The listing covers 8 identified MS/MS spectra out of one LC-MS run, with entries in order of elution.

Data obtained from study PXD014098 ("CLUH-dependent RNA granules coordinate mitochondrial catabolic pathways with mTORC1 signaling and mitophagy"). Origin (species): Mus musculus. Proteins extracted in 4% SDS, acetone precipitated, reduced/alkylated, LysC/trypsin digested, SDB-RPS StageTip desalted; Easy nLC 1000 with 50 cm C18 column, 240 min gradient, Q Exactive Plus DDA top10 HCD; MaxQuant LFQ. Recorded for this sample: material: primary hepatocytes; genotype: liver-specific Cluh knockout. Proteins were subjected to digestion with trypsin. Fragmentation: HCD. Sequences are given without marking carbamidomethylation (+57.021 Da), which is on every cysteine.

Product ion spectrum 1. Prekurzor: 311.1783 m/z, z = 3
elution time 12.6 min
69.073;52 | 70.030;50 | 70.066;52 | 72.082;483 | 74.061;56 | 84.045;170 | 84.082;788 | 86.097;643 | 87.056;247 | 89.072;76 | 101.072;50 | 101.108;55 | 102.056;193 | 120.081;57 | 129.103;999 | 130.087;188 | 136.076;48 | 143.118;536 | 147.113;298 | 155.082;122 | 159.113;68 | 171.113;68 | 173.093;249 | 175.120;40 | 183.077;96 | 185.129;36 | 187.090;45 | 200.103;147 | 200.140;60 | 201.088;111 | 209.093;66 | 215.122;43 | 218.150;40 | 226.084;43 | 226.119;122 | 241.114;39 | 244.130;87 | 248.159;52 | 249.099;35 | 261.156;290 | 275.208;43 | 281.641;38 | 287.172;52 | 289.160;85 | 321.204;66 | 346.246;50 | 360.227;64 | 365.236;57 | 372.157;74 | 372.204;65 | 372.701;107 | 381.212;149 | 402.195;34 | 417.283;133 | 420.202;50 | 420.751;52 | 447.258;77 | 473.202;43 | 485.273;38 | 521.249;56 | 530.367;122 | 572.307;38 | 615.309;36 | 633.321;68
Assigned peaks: 147.113 (y1 +K) | 74.061 (y1²⁺) | 261.156 (y2 +N) | 360.227 (y3 +V) | 447.258 (y4 +S) | 633.321 (y6 +GE) | 381.212 (y7²⁺ +K) | 171.113 (b2 +GL) | 485.273 (b5 +KGE) | 572.307 (b6 +S) | 129.103 (y1-H2O) | 130.087 (y1-NH3) | 244.130 (y2-NH3) | 615.309 (y6-H2O) | 372.204 (y7-H2O²⁺) | 372.701 (y7-NH3²⁺) | 143.118 (a2) | 72.082 (V immonium) | 84.045 (E-H2O immonium) | 84.082 (K-NH3 immonium) | 86.097 (L/I immonium) | 87.056 (N immonium) | 101.108 (K immonium) | 102.056 (E immonium)
Peptide: GLKGESVNK
How sure: 0.99
Chemical formula: C39H70N12O14
Theoretical neutral mass: 930.5134 Da
Residues whose order the peaks leave open: G1-L2, G4-E5

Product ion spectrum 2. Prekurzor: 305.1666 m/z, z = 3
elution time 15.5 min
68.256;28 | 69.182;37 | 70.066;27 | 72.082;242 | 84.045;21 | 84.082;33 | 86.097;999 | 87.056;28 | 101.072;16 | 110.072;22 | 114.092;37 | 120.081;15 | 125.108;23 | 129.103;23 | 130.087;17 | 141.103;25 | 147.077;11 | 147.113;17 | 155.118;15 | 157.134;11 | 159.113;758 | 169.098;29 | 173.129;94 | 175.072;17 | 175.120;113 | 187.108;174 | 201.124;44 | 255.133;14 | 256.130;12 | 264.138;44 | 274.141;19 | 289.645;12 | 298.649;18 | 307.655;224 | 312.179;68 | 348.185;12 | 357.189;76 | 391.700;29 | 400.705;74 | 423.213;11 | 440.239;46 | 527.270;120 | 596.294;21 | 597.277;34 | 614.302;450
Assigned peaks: 175.120 (y1 +R) | 312.179 (y2 +H) | 440.239 (y3 +Q) | 527.270 (y4 +S) | 264.138 (y4²⁺) | 614.302 (y5 +S) | 307.655 (y5²⁺) | 357.189 (y6²⁺ +V) | 400.705 (y7²⁺ +S) | 201.124 (b2 +LS) | 423.213 (y3-NH3) | 255.133 (y4-H2O²⁺) | 596.294 (y5-H2O) | 597.277 (y5-NH3) | 298.649 (y5-H2O²⁺) | 348.185 (y6-H2O²⁺) | 391.700 (y7-H2O²⁺) | 173.129 (a2) | 147.077 (internal SS-CO) | 159.113 (internal SV-CO) | 169.098 (internal SV-H2O) | 175.072 (internal SS) | 187.108 (internal SV) | 256.130 (internal SVS-H2O) | 274.141 (internal SVS) | 72.082 (V immonium) | 84.045 (Q-NH3 immonium) | 86.097 (L/I immonium) | 101.072 (Q immonium) | 110.072 (H immonium)
Peptide: LSVSSQHR
How sure: 0.99
Chemical formula: C37H64N14O13
Theoretical neutral mass: 912.4777 Da
Residues whose order the peaks leave open: none

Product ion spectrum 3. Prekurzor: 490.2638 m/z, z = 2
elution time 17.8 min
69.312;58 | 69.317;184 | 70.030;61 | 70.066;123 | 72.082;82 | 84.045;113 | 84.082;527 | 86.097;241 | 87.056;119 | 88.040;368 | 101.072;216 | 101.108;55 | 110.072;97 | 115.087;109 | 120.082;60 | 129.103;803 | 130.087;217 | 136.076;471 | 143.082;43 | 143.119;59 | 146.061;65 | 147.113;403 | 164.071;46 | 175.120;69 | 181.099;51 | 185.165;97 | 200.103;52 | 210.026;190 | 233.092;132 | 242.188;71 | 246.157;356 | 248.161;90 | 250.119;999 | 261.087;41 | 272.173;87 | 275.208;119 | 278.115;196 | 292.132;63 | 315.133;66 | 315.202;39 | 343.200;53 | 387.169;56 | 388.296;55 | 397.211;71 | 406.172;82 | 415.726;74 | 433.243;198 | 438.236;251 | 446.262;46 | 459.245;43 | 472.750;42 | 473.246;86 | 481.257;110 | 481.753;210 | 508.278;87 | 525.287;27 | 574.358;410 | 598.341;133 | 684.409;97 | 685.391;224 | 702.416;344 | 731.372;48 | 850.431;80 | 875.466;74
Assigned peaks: 147.113 (y1 +K) | 275.208 (y2 +K) | 388.296 (y3 +L) | 574.358 (y5 +GE) | 702.416 (y6 +Q) | 433.243 (y7²⁺ +Y) | 278.115 (b2 +NY) | 406.172 (b3 +Q) | 129.103 (y1-H2O) | 130.087 (y1-NH3) | 684.409 (y6-H2O) | 685.391 (y6-NH3) | 343.200 (y6-NH3²⁺) | 261.087 (b2-NH3) | 87.056 (a1) | 250.119 (a2) | 481.257 (p-H2O²⁺) | 481.753 (p-NH3²⁺) | 242.188 (internal LK) | 292.132 (internal YQ) | 315.133 (internal QGE) | 84.045 (E-H2O immonium) | 84.082 (K-NH3 immonium) | 86.097 (L/I immonium) | 101.072 (Q immonium) | 101.108 (K immonium) | 136.076 (Y immonium)
Peptide: NYQGELKK
How sure: 0.99
Chemical formula: C43H70N12O14
Theoretical neutral mass: 978.5134 Da
Protein's organism: Mus musculus
Residues whose order the peaks leave open: G4-E5

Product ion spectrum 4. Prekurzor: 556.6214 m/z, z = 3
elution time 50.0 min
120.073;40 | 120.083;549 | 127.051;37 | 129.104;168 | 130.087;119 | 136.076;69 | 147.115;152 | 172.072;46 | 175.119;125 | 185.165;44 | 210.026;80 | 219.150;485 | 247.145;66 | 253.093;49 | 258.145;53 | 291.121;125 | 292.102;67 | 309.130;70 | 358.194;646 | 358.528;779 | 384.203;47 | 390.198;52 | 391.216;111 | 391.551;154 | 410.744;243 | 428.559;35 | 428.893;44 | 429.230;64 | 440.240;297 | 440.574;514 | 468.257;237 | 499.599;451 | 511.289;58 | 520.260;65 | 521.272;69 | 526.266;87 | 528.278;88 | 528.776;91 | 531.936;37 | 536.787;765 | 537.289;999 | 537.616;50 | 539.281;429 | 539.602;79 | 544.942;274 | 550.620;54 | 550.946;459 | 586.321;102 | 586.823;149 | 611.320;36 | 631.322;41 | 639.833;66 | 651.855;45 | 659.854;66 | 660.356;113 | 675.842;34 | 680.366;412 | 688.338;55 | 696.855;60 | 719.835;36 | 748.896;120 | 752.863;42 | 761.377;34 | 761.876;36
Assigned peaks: 147.115 (y1 +K) | 390.198 (y3 +NE) | 651.855 (y11²⁺) | 680.366 (y12²⁺ +G) | 748.896 (y13²⁺ +H) | 499.599 (y13³⁺) | 537.616 (y14³⁺ +N) | 172.072 (b2 +GN) | 309.130 (b3 +H) | 639.833 (b12²⁺) | 696.855 (b13²⁺ +N) | 761.377 (b14²⁺ +E) | 130.087 (y1-NH3) | 258.145 (y2-H2O) | 586.321 (y10-NH3²⁺) | 291.121 (b3-H2O) | 292.102 (b3-NH3) | 631.322 (b12-NH3²⁺) | 688.338 (b13-NH3²⁺) | 752.863 (b14-NH3²⁺) | 550.620 (p-H2O³⁺) | 550.946 (p-NH3³⁺) | 761.876 (b14²⁺+i)
Peptide: GNHGNISSRLLENEK
How sure: 0.90
Chemical formula: C68H114N24O25
Theoretical neutral mass: 1666.8387 Da
Protein's organism: Mus musculus
Residues whose order the peaks leave open: N5-E12

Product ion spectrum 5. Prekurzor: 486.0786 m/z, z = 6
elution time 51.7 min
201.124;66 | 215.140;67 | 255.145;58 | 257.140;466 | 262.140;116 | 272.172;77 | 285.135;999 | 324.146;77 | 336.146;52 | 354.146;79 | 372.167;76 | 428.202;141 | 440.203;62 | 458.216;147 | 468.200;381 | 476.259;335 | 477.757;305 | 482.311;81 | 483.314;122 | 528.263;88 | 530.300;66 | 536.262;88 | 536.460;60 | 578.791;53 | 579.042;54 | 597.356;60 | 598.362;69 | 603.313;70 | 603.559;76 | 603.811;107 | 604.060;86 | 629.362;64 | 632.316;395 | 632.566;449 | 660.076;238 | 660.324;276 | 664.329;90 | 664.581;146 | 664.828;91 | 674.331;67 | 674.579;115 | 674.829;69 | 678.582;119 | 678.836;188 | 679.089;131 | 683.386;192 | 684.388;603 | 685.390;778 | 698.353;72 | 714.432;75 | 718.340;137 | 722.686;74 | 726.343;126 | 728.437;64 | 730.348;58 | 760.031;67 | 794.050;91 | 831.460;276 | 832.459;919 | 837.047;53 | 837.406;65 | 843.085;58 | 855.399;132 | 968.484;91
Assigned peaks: 262.140 (y2 +DK) | 603.313 (y5 +QNV) | 718.340 (y6 +D) | 855.399 (y7 +H) | 428.202 (y7²⁺) | 968.484 (y8 +L) | 201.124 (b2 +LS)
Peptide: LSGQDVERGTFSHRHHVLHDQNVDK
How sure: 0.90
Chemical formula: C123H191N43O40
Theoretical neutral mass: 2910.4233 Da
Protein's organism: Mus musculus
Residues whose order the peaks leave open: L1-S2, G3-V17, Q21-V23, D24-K25

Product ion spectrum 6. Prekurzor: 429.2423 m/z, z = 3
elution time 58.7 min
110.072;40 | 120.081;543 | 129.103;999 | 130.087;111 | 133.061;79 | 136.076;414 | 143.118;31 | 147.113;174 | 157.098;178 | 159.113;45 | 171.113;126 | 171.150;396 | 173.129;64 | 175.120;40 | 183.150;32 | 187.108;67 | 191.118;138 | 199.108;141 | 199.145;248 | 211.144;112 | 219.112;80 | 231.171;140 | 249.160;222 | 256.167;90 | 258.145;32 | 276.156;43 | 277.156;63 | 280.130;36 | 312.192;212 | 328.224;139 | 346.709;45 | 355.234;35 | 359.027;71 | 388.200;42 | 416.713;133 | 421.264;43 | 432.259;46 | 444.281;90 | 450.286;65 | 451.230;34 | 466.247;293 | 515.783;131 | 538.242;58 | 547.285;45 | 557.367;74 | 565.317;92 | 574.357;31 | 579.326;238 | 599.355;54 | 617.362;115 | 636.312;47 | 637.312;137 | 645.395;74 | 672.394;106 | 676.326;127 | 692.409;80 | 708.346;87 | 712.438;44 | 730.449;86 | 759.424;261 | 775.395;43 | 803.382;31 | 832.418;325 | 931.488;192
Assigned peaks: 147.113 (y1 +K) | 276.156 (y2 +E) | 432.259 (y3 +R) | 547.285 (y4 +D) | 676.326 (y5 +E) | 775.395 (y6 +V) | 388.200 (y6²⁺) | 832.418 (y7 +G) | 416.713 (y7²⁺) | 931.488 (y8 +V) | 466.247 (y8²⁺) | 515.783 (y9²⁺ +V) | 565.317 (y10²⁺ +V) | 157.098 (b2 +GV) | 256.167 (b3 +V) | 355.234 (b4 +V) | 130.087 (y1-NH3) | 258.145 (y2-H2O) | 129.103 (a2)
Peptide: GVVVVGVEDREK
How sure: 0.99
Chemical formula: C55H96N16O19
Theoretical neutral mass: 1284.7038 Da
Protein's organism: Mus musculus
Residues whose order the peaks leave open: G1-V2

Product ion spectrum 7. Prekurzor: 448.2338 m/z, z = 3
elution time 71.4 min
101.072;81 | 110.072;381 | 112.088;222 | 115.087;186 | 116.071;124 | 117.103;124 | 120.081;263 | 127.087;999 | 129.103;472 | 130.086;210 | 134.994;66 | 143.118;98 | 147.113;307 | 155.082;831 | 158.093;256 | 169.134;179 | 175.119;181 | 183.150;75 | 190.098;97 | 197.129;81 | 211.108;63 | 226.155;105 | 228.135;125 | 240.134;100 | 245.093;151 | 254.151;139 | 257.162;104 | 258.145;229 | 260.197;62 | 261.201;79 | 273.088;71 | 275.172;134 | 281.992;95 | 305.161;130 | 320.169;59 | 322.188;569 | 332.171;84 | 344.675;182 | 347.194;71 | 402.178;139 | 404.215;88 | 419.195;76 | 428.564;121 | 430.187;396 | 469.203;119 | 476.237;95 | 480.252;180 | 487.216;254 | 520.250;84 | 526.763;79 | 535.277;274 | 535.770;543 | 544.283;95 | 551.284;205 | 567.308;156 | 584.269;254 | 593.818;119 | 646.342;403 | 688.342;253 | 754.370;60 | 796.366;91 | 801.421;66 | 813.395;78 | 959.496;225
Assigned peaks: 147.113 (y1 +K) | 347.194 (y3 +AE) | 476.237 (y4 +E) | 646.342 (y6 +GL) | 487.216 (b5) | 584.269 (b6 +P) | 754.370 (b8 +LG) | 129.103 (y1-H2O) | 130.086 (y1-NH3) | 258.145 (y2-H2O) | 469.203 (b5-H2O)
Peptide: DGKADPLGLEAEK
How sure: 0.99
Chemical formula: C57H95N15O22
Theoretical neutral mass: 1341.6776 Da
Protein's organism: Mus musculus
Residues whose order the peaks leave open: D1-D5, A11-E12

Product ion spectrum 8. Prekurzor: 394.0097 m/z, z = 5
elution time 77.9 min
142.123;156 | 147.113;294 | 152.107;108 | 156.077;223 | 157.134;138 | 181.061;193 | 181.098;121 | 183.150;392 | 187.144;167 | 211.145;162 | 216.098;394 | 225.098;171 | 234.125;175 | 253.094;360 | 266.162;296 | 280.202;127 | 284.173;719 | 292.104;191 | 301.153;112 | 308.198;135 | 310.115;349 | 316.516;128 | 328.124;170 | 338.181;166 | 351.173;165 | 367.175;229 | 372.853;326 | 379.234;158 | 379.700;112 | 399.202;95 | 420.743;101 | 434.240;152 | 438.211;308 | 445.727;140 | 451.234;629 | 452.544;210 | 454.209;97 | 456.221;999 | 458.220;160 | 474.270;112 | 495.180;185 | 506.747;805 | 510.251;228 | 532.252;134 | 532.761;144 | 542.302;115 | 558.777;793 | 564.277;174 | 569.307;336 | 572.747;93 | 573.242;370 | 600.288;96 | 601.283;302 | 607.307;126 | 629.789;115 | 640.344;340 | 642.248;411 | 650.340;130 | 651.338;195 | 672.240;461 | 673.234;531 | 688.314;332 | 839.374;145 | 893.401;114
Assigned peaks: 147.113 (y1 +K) | 284.173 (y2 +H) | 399.202 (y3 +D) | 456.221 (y4 +G) | 569.307 (y5 +I) | 640.344 (y6 +A) | 474.270 (y9²⁺ +PPL) | 316.516 (y9³⁺) | 216.098 (b2 +SQ) | 445.727 (b8²⁺) | 510.251 (b9²⁺ +E) | 558.777 (b10²⁺ +P) | 372.853 (b10³⁺) | 607.307 (b11²⁺ +P) | 266.162 (y2-H2O) | 438.211 (y4-H2O) | 308.198 (internal PPL) | 310.115 (internal GDH) | 338.181 (internal LSH) | 379.234 (internal PPLA)
Peptide: SQLSHLSHEPPLAIGDHK
How sure: 0.99
Chemical formula: C86H136N26O27
Theoretical neutral mass: 1965.0068 Da
Protein's organism: Mus musculus
Residues whose order the peaks leave open: S1-Q2, L3-H8